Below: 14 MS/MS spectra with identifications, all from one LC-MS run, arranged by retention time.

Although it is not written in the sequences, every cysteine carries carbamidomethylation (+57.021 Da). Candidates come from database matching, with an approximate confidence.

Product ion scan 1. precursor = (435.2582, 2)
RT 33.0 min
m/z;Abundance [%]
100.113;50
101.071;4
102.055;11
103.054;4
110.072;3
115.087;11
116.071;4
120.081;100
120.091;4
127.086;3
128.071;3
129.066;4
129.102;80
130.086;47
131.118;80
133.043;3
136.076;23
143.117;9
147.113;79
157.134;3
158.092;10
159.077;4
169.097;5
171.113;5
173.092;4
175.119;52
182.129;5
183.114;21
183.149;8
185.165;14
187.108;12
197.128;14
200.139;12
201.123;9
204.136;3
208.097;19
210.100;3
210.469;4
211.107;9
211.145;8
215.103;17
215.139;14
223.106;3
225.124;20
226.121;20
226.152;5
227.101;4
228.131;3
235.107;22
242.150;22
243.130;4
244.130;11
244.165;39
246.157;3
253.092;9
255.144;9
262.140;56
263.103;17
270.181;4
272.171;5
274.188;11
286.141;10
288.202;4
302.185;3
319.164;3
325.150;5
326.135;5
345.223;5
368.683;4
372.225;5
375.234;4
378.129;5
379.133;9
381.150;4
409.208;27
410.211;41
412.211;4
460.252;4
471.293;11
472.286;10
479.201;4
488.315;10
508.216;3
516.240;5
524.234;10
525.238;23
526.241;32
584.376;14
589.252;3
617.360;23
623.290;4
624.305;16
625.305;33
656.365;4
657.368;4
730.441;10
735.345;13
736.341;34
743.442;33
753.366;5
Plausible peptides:
  DGILVGAPK | very likely, 90%
Mass error: +0.0 ppm; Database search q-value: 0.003; Precursor neutral mass: 868.502 Da
Matched peaks: 129.102 is y1-18, 130.086 is y1-17, 147.113 is y1, 244.165 is y2, 286.141 is b3, 372.225 is y4, 471.293 is y5, 584.376 is y6

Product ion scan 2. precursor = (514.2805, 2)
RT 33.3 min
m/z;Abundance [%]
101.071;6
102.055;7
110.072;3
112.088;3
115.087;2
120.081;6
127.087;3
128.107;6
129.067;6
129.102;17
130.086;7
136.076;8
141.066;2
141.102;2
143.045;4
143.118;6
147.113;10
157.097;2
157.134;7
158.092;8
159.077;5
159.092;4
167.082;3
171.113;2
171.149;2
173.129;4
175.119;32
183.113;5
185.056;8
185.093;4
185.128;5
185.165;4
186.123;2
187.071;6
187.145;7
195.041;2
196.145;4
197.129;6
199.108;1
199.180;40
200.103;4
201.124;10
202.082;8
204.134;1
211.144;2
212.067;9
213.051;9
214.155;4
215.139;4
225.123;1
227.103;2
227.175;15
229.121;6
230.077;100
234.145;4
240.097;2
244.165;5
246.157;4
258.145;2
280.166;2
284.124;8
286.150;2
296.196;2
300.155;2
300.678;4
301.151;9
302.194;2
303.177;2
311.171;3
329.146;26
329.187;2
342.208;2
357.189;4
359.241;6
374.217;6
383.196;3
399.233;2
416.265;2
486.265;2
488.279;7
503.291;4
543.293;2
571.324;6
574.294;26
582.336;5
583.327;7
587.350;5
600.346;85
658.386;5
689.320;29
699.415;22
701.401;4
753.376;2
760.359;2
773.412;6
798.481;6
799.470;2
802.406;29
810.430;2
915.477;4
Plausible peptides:
  DNVVPSLGAR | near certain, 99%
Mass error: +0.6 ppm; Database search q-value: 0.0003; Precursor neutral mass: 1026.546 Da
Matched peaks: 101.071 is int GA-28, 112.088 is imm(R-17), 129.067 is int GA, 143.118 is int LG-28, 157.097 is int PS-28, 158.092 is y1-17, 167.082 is int PS-18, 171.113 is int LG, 173.129 is int SL-28, 175.119 is y1, 183.113 is int SL-18, 185.093 is int PS, 197.129 is int VP, 201.124 is int SL, 202.082 is a2, 212.067 is b2-18, 213.051 is b2-17, 230.077 is b2, 246.157 is y2, 258.145 is int SLG, 286.150 is y3-17, 296.196 is int VVP, 300.678 is y6^2, 301.151 is a3, 303.177 is y3, 329.146 is b3, 399.233 is y4-17, 416.265 is y4, 486.265 is y5-17, 503.291 is y5, 582.336 is y6-18, 583.327 is y6-17, 600.346 is y6, 699.415 is y7, 798.481 is y8
Probably co-isolated: LLIDAEQAR/2 at m/z 514.79, with 227.175 is b2, 374.217 is y3, 574.294 is y5, 689.320 is y6, 802.406 is y7

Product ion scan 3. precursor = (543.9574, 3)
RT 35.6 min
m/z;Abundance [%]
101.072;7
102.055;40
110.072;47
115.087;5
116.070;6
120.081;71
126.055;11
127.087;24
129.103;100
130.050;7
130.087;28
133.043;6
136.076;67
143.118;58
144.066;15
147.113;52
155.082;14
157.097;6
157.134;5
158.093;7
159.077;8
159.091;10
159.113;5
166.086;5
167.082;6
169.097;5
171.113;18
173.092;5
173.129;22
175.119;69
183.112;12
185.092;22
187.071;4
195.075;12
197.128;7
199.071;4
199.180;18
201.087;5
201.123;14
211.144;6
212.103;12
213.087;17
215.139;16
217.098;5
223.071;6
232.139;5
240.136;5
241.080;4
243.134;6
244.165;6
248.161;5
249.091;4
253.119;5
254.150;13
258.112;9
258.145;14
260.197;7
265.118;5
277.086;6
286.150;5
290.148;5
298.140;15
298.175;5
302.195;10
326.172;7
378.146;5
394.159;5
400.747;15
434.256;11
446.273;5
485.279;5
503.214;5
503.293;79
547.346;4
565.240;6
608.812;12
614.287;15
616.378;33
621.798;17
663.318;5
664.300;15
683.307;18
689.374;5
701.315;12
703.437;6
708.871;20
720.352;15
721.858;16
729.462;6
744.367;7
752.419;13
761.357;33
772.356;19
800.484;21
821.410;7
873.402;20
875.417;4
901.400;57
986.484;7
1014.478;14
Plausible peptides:
  ARGEAESAELIGTAVR | near certain, 99%
Mass error: +1.3 ppm; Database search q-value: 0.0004; Precursor neutral mass: 1628.850 Da
Matched peaks: 102.055 is imm(E), 158.093 is y1-17, 175.119 is y1, 446.273 is y4, 485.279 is y5-18, 503.293 is y5, 614.287 is b6, 616.378 is y6, 683.307 is b7-18, 701.315 is b7, 729.462 is y7, 744.367 is a8, 772.356 is b8, 873.402 is a9, 901.400 is b9, 986.484 is a10, 1014.478 is b10

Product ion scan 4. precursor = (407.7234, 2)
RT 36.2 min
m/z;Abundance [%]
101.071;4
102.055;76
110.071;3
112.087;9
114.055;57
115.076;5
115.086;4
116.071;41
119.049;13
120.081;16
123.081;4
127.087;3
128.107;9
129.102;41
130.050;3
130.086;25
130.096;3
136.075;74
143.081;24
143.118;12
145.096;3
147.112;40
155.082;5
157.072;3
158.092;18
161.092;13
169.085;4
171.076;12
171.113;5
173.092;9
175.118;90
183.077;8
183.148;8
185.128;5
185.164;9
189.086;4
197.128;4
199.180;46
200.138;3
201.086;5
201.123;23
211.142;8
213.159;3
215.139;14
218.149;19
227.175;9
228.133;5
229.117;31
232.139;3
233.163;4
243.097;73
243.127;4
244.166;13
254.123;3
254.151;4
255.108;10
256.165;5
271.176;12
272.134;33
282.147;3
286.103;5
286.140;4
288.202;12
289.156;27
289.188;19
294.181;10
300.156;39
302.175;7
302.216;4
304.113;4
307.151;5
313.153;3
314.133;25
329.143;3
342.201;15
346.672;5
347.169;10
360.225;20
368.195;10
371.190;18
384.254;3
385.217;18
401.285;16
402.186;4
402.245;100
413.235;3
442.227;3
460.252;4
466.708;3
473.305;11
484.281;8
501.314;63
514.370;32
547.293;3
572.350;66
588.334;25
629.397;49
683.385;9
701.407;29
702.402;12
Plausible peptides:
  (+42.01)-AEAVLNR | near certain, 99%
Mass error: -2.7 ppm; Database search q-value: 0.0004; Precursor neutral mass: 813.432 Da
Matched peaks: 102.055 is imm(E), 112.087 is imm(R-17), 114.055 is b1, 158.092 is y1-17, 175.118 is y1, 243.097 is b2, 272.134 is y2-17, 282.147 is int EAV-18, 286.140 is a3, 300.156 is int EAV, 314.133 is b3, 385.217 is y3-17, 402.245 is y3, 501.314 is y4, 572.350 is y5, 683.385 is y6-18

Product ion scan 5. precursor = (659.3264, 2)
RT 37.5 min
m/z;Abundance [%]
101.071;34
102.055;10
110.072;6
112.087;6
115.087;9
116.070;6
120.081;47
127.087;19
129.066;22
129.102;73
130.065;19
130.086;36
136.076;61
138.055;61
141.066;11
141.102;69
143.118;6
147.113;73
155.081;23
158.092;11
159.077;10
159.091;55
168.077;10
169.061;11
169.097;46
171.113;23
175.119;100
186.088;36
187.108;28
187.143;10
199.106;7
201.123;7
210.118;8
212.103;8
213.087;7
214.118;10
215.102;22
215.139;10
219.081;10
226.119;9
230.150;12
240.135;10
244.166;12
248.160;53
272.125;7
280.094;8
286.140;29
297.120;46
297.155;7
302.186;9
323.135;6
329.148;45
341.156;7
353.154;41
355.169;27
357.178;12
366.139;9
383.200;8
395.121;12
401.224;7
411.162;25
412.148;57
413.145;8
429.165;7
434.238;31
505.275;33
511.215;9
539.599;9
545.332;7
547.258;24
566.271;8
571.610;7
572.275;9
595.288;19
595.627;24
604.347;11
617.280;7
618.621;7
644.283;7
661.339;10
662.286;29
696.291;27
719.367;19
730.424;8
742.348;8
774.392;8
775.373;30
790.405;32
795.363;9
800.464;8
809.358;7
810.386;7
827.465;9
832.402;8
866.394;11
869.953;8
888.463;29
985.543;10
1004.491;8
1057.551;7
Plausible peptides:
  QGQDVADVAWTK | near certain, 99%
Mass error: +1.6 ppm; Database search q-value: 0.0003; Precursor neutral mass: 1316.638 Da
Matched peaks: 101.071 is a1, 129.102 is y1-18, 130.086 is y1-17, 147.113 is y1, 158.092 is a2, 159.091 is imm(W), 168.077 is b2-18, 169.061 is b2-17, 186.088 is b2, 230.150 is y2-18, 248.160 is y2, 286.140 is int DVA, 297.120 is b3-17, 357.178 is int ADVA, 411.162 is b4-18, 412.148 is b4-17, 429.165 is b4, 434.238 is y3, 505.275 is y4, 511.215 is b5-17, 595.288 is y11^2, 604.347 is y5, 696.291 is b7-18, 719.367 is y6, 790.405 is y7, 795.363 is b8-18, 866.394 is b9-18, 1004.491 is y9

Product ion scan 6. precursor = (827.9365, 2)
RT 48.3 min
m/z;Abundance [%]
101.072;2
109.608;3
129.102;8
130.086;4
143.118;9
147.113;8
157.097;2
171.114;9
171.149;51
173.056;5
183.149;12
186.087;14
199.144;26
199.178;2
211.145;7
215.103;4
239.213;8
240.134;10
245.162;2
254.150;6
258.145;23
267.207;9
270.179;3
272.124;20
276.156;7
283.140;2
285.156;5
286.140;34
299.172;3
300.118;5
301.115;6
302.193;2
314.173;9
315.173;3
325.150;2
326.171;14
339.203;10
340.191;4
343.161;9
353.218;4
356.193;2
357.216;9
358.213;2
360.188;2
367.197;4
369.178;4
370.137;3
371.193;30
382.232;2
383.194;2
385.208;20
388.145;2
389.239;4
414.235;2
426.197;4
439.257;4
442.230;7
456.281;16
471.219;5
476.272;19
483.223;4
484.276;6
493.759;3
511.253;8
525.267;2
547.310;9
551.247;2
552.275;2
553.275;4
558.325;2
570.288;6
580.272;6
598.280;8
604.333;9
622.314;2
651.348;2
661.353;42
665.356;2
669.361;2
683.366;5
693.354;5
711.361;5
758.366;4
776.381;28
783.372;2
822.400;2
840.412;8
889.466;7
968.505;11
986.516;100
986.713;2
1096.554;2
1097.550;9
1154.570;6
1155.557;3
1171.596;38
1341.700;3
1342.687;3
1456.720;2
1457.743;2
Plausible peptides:
  VVDGIGQPIDGGASLEK | near certain, 99%
Mass error: +0.7 ppm; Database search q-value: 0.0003; Precursor neutral mass: 1653.858 Da
Matched peaks: 101.072 is imm(Q), 129.102 is y1-18, 130.086 is y1-17, 143.118 is int GI-28, 147.113 is y1, 171.114 is int GI, 171.149 is a2, 173.056 is int DG, 183.149 is int PI-28, 186.087 is int GQ, 199.144 is b2, 211.145 is int PI, 215.103 is int VD, 258.145 is y2-18, 272.124 is int VDG, 276.156 is y2, 283.140 is int GQP, 286.140 is int DGI, 299.172 is int IGQ, 301.115 is int DGGA, 314.173 is b3, 326.171 is int PID, 339.203 is int QPI, 343.161 is int DGIG, 356.193 is int GIGQ, 371.193 is b4, 383.194 is int PIDG, 385.208 is int VDGI, 389.239 is y3, 456.281 is a5, 476.272 is y4, 484.276 is b5, 493.759 is y10^2, 511.253 is int PIDGGA, 547.310 is y5, 604.333 is y6, 651.348 is b7-18, 661.353 is y7, 669.361 is b7, 758.366 is y8-18, 776.381 is y8, 889.466 is y9, 968.505 is y10-18, 986.516 is y10, 1096.554 is y11-18, 1097.550 is y11-17, 1154.570 is y12-17, 1171.596 is y12, 1341.700 is y14, 1456.720 is y15

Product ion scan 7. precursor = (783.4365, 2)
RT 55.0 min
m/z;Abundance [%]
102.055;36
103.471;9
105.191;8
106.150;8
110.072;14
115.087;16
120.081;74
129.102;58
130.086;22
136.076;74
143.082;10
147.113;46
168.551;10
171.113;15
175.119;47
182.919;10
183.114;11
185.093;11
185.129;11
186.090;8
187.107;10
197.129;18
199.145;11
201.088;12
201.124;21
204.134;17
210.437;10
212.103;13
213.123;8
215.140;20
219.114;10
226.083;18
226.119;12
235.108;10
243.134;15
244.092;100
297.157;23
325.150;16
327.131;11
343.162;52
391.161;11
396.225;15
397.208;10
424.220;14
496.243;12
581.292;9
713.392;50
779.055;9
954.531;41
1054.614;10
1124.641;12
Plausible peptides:
  ENVVAVGLAGGPGAAVGK | very likely, 90%
Mass error: +0.7 ppm; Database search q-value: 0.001; Precursor neutral mass: 1564.858 Da
Matched peaks: 102.055 is a1, 115.087 is int AA-28, 129.102 is y1-18, 130.086 is y1-17, 143.082 is int AA, 147.113 is y1, 171.113 is int VA, 185.129 is int LA, 187.107 is y2-17, 199.145 is int VV, 204.134 is y2, 212.103 is int GGP, 226.083 is b2-18, 226.119 is int PGA, 244.092 is b2, 297.157 is int PGAA, 325.150 is b3-18, 343.162 is b3, 396.225 is int PGAAV, 424.220 is b4-18, 496.243 is b5-17, 713.392 is y9, 954.531 is y12, 1124.641 is y14

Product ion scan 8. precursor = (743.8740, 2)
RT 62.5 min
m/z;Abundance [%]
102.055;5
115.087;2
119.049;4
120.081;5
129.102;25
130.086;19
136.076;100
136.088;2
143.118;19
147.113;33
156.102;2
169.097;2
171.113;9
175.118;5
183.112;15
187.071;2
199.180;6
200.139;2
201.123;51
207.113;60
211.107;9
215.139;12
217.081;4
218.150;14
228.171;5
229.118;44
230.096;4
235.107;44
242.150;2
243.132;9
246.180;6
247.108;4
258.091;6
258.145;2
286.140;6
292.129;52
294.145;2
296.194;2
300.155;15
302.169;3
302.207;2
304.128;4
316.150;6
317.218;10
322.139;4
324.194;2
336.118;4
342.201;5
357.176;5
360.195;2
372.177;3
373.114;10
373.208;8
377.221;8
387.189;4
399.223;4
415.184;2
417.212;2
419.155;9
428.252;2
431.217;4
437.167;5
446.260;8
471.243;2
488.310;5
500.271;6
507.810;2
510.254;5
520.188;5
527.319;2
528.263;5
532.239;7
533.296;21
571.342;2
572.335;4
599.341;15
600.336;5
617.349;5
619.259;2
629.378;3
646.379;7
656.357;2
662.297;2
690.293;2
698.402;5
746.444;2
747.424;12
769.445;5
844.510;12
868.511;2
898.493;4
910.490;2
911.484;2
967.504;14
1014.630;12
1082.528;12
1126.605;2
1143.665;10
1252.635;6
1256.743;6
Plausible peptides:
  YAGLDGYTISEVAK | near certain, 99%
Mass error: -1.1 ppm; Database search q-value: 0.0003; Precursor neutral mass: 1485.733 Da
Matched peaks: 102.055 is imm(E), 129.102 is y1-18, 130.086 is y1-17, 136.076 is imm(Y), 143.118 is int GL-28, 147.113 is y1, 171.113 is int GL, 200.139 is y2-18, 201.123 is y2-17, 207.113 is a2, 215.139 is int TI, 217.081 is int SE, 218.150 is y2, 235.107 is b2, 242.150 is int AGL, 286.140 is int GLD, 292.129 is b3, 300.155 is int EVA, 302.169 is int TIS, 304.128 is int GYT-18, 316.150 is int SEV, 317.218 is y3, 322.139 is int GYT, 336.118 is int DGY, 357.176 is int AGLD, 387.189 is int SEVA, 428.252 is y4-18, 437.167 is int DGYT, 446.260 is y4, 533.296 is y5, 646.379 is y6, 747.424 is y7, 910.490 is y8, 967.504 is y9, 1082.528 is y10, 1252.635 is y12
Probably co-isolated: EVIEGIVKEELVK/2 at m/z 742.93, with 229.118 is b2, 246.180 is y2, 342.201 is b3, 471.243 is b4, 488.310 is y4, 528.263 is b5, 617.349 is y5, 844.510 is y7, 868.511 is b8, 1126.605 is b10, 1143.665 is y10, 1256.743 is y11

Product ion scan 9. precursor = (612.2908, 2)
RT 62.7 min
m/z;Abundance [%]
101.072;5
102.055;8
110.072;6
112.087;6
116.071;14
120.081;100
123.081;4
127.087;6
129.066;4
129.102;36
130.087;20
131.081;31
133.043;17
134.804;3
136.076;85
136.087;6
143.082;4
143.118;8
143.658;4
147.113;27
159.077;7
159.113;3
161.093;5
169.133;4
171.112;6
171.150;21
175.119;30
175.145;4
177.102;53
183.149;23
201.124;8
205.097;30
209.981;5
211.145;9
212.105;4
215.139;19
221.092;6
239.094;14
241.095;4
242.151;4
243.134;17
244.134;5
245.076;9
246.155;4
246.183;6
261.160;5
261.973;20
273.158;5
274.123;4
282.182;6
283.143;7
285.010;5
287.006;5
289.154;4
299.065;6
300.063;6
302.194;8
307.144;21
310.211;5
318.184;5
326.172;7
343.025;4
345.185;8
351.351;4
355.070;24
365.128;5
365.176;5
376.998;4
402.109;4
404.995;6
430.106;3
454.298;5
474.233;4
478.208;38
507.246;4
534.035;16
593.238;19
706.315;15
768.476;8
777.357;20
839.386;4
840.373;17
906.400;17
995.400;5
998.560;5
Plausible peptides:
  GFLEALDGNCK | near certain, 99%
Mass error: +1.5 ppm; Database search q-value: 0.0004; Precursor neutral mass: 1222.567 Da
Matched peaks: 102.055 is imm(E), 120.081 is imm(F), 129.102 is y1-18, 130.087 is y1-17, 133.043 is imm(C(cam)), 147.113 is y1, 177.102 is a2, 205.097 is b2, 307.144 is y2, 318.184 is b3, 478.208 is y4, 593.238 is y5, 706.315 is y6, 777.357 is y7, 906.400 is y8

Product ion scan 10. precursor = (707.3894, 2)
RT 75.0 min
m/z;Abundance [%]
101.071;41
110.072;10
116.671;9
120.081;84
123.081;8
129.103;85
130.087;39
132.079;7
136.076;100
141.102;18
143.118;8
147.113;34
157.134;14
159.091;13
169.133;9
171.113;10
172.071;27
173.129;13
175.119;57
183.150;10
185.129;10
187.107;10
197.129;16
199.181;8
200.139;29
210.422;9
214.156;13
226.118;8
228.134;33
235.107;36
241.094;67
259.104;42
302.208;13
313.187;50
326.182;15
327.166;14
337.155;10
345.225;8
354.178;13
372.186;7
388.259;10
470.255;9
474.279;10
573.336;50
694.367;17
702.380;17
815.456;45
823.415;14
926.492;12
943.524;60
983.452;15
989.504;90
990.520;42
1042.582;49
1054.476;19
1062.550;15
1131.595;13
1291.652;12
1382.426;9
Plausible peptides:
  GNSIVQLEGLERV | near certain, 99%
Mass error: +1.3 ppm; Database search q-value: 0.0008; Precursor neutral mass: 1412.764 Da
Matched peaks: 101.071 is imm(Q), 172.071 is b2, 241.094 is b3-18, 259.104 is b3, 354.178 is b4-18, 372.186 is b4, 573.336 is y5, 702.380 is y6, 815.456 is y7, 823.415 is b8-18, 926.492 is y8-17, 943.524 is y8, 1042.582 is y9

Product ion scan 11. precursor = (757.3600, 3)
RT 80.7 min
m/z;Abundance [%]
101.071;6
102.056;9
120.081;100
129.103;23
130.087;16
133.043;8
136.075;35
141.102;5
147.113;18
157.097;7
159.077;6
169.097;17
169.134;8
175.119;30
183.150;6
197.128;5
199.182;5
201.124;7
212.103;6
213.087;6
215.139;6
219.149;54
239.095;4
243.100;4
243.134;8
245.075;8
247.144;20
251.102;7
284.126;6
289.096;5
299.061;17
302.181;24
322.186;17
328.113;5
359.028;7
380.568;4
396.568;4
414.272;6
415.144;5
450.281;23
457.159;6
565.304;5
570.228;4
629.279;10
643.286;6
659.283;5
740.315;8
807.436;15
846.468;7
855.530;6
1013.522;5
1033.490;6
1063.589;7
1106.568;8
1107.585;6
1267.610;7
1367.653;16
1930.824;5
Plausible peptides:
  FVSPDDELTCGEIELDFRK | very likely, 90%
Mass error: +0.4 ppm; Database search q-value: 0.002; Precursor neutral mass: 2269.058 Da
Matched peaks: 102.056 is imm(E), 120.081 is imm(F), 129.103 is y1-18, 130.087 is y1-17, 133.043 is imm(C(cam)), 147.113 is y1, 219.149 is a2, 247.144 is b2, 328.113 is int PDD, 415.144 is int SPDD, 450.281 is y3, 457.159 is int PDDE, 565.304 is y4, 807.436 is y6, 1106.568 is y9, 1367.653 is y11

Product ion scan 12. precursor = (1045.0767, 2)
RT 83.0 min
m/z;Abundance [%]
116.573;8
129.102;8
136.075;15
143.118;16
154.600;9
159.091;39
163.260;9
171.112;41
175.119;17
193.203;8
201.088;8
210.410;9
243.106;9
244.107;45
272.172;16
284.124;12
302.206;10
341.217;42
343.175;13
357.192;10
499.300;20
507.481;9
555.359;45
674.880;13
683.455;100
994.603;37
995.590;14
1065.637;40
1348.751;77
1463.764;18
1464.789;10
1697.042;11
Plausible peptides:
  AVIGWVDPADAPVDKPGLLR | very likely, 90%
Mass error: +1.0 ppm; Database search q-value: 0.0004; Precursor neutral mass: 2088.139 Da
Matched peaks: 143.118 is a2, 159.091 is imm(W), 171.112 is b2, 175.119 is y1, 244.107 is int GW, 284.124 is int DPA, 341.217 is b4, 343.175 is int GWV, 357.192 is int IGW, 555.359 is y5, 674.880 is y13^2, 683.455 is y6, 994.603 is y9, 1065.637 is y10, 1348.751 is y13

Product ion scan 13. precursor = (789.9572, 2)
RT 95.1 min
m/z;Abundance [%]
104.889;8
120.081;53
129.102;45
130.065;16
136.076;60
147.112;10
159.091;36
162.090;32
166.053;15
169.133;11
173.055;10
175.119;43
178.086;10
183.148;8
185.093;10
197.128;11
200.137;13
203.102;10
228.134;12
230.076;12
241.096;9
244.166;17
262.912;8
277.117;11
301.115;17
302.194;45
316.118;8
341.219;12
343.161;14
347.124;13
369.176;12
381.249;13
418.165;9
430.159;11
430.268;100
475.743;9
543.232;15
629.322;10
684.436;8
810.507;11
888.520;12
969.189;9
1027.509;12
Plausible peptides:
  INDAEILGPLIPSVK | very likely, 90%
Mass error: -1.9 ppm; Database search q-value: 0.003; Precursor neutral mass: 1577.900 Da
Matched peaks: 129.102 is y1-18, 147.112 is y1, 200.137 is a2, 228.134 is b2, 301.115 is int NDA, 343.161 is b3, 381.249 is int ILGP, 430.159 is int NDAE, 430.268 is y4, 543.232 is b5, 810.507 is y8

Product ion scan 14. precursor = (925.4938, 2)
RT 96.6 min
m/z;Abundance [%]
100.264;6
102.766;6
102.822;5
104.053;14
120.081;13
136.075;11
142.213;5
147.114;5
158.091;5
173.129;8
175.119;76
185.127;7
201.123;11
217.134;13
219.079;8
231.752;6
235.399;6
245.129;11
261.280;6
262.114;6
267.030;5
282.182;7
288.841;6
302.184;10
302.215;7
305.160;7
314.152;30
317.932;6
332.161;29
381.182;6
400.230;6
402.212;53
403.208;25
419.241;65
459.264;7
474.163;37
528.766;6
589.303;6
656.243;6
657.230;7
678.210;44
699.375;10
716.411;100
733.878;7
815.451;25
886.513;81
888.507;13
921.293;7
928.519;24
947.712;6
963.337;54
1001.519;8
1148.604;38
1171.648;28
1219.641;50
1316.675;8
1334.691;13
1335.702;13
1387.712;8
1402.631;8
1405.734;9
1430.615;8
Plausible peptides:
  ISM(+15.99)LAVAGYLVQENGIR | very likely, 90%
Mass error: -2.0 ppm; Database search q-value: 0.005; Precursor neutral mass: 1848.973 Da
Matched peaks: 104.053 is imm(M), 136.075 is imm(Y), 158.091 is y1-17, 173.129 is a2, 175.119 is y1, 201.123 is b2, 332.161 is int M(+15.99)LA, 459.264 is y4, 928.519 is y8, 1148.604 is y10, 1219.641 is y11

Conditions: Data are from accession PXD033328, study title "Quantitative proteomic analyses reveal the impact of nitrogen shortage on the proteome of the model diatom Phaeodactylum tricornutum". Derived from Phaeodactylum tricornutum. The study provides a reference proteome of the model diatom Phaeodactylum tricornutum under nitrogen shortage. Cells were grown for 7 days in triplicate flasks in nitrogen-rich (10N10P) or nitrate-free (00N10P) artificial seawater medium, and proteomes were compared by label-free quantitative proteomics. Recorded for this sample: strain: Pt1 CCMP2561; material: cells; time: 7 days. The proteins had been digested by trypsin. Fragmentation by HCD; spectra measured on Q Exactive HF.